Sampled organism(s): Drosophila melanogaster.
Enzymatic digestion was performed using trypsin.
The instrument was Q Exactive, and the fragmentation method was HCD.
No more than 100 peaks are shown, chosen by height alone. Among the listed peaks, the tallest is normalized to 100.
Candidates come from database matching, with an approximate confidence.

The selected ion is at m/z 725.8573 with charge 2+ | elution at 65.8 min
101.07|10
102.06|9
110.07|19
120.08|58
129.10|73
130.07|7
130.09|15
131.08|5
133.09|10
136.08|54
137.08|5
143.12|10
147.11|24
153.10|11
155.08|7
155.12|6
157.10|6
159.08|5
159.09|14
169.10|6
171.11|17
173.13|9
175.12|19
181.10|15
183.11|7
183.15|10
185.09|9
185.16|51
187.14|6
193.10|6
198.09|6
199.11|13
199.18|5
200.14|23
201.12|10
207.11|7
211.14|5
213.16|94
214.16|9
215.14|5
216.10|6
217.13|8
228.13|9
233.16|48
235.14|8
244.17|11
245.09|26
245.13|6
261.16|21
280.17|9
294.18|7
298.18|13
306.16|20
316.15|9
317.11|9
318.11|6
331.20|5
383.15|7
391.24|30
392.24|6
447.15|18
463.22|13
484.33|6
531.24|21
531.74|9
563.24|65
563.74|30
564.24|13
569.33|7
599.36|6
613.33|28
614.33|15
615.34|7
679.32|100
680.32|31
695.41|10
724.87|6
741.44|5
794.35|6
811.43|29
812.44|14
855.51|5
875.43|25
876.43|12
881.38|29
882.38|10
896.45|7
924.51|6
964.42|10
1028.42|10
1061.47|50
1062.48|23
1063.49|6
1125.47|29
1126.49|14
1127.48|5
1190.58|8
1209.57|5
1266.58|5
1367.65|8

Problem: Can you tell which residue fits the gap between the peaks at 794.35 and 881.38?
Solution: A difference of 87.03 is observed; it matches serine (S), residue mass 87.03.

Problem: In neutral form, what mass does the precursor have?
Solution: The value is 1449.700 Da, the product of (m/z − 1.00728) and 2.

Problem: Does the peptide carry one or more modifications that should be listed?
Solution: Yes, the peptide bears oxidation on M5.

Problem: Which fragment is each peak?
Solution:
- y1, 175.12
- y2, 306.16
- y5, 679.32
- y6, 794.35
- y7, 881.38
- y8, 1028.42
- y9, 1125.47
- y9++, 563.24
- b2, 213.16
- y8-CH4SO, 964.42
- y9-CH4SO, 1061.47
- y9-CH4SO++, 531.24
- a2, 185.16
- int. PM[Oxidation]SD, 447.15
- immonium E, 102.06
- immonium F, 120.08
- b2 M+1, 214.16
- y9-CH4SO++ M+1, 531.74
- y9++ M+1, 563.74
- y9++ M+2, 564.24
- y5 M+1, 680.32
- y7 M+1, 882.38
- y9-CH4SO M+1, 1062.48

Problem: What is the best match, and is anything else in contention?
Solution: VLIPM[Oxidation]SDPFEMR [near certain, 99%]

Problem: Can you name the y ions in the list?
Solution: y1, y2, y5, y6, y7, y8 and y9.

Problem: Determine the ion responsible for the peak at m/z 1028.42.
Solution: m/z 1028.42 is due to y8, that is, the last 8 residues (MSDPFEMR), charge 1+.